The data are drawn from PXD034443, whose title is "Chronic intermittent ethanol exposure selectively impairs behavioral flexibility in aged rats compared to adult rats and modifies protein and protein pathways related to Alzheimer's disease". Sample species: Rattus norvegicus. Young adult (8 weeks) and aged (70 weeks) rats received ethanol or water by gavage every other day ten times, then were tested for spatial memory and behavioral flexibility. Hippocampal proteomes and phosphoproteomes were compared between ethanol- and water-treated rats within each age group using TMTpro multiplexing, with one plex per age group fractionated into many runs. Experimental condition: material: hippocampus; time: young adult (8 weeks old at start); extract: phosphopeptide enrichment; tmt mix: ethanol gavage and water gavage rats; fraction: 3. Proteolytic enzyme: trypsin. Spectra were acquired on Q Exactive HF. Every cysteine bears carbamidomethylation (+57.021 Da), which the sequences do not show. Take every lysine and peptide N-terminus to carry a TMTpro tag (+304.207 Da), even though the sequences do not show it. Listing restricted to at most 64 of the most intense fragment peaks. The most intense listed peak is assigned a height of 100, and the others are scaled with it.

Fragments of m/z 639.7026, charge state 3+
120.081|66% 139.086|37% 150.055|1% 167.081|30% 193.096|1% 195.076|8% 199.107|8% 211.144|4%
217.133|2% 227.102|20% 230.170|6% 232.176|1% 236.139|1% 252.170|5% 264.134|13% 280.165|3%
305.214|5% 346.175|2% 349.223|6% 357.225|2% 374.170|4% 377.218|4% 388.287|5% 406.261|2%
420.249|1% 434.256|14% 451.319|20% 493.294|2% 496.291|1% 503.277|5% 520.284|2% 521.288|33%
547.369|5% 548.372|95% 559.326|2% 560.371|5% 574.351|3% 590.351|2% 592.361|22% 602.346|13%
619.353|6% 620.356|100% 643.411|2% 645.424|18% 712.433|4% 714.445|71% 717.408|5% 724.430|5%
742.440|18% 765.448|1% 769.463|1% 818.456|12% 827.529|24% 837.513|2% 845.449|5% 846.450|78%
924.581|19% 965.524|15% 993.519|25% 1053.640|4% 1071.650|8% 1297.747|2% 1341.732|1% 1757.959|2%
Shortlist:
  ESVPEFPLS[Dehydrated]PPK (probable, 90%)
PTMs: dehydration on S9
Molecular formula: C78[13C]14H143N15[15N]4O24
Intensity explained: 88%
Bond coverage: 11 of 11
Neutral mass: 1916.086 Da
Interpreted peaks: 120.081 is imm F; 139.086 is int. S[Dehydrated]P-CO; 167.081 is int. S[Dehydrated]P; 199.107 is int. PE-CO; 211.144 is int. PL; 227.102 is int. PE; 264.134 is int. S[Dehydrated]PP; 280.165 is int. PLS[Dehydrated]; 305.214 is cleaved tag; 374.170 is int. PEF; 377.218 is int. PLS[Dehydrated]P; 406.261 is a1; 434.256 is b1; 451.319 is y1; 493.294 is a2; 503.277 is b2-H2O; 521.288 is b2; 548.372 is y2; 592.361 is a3; 602.346 is b3-H2O; 620.356 is b3; 645.424 is y3; 714.445 is y4; 717.408 is b4; 818.456 is a5; 827.529 is y5; 846.450 is b5; 924.581 is y6; 965.524 is a6; 993.519 is b6; 1053.640 is y7-H2O; 1071.650 is y7; 1297.747 is y9